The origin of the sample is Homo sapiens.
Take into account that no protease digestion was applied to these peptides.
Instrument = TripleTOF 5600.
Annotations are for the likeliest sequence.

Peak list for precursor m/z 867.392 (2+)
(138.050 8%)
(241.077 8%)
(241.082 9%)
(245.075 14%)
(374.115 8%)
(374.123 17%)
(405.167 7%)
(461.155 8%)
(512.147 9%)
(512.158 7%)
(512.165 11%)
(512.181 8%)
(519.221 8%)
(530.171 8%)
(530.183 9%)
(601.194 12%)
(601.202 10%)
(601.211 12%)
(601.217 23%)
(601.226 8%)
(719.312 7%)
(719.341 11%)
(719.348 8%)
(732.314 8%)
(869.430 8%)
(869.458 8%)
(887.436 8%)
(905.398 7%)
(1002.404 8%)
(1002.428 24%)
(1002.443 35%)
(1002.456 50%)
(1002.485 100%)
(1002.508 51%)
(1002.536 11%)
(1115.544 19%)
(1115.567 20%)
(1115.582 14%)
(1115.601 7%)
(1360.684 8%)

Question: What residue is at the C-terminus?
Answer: It is aspartate (D).

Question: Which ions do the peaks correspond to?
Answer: 405.167 (y3 +RDD), 519.221 (y4 +N), 719.341 (y6 +SI), 905.398 (y7 +W), 1002.456 (y8 +P), 1115.544 (y9 +L), 1360.684 (y12 +SSA), 374.123 (b3 +(+42.01)-SED), 461.155 (b4 +S), 732.314 (b7 +SAL), 887.436 (y7-H2O), 241.082 (b2-H2O), 530.171 (b5-H2O), 601.211 (b6-H2O)

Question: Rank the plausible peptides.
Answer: (+42.01)-SEDSSALPWSINRDD (99%)

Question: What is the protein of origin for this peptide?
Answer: Serine/threonine-protein kinase OSR1 (OXSR1, O95747), residues 2 to 16.

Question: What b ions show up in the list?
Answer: b3, b4 and b7.

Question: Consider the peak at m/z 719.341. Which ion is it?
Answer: m/z 719.341 corresponds to y6, i.e. the last 6 residues (SINRDD), charge 1+.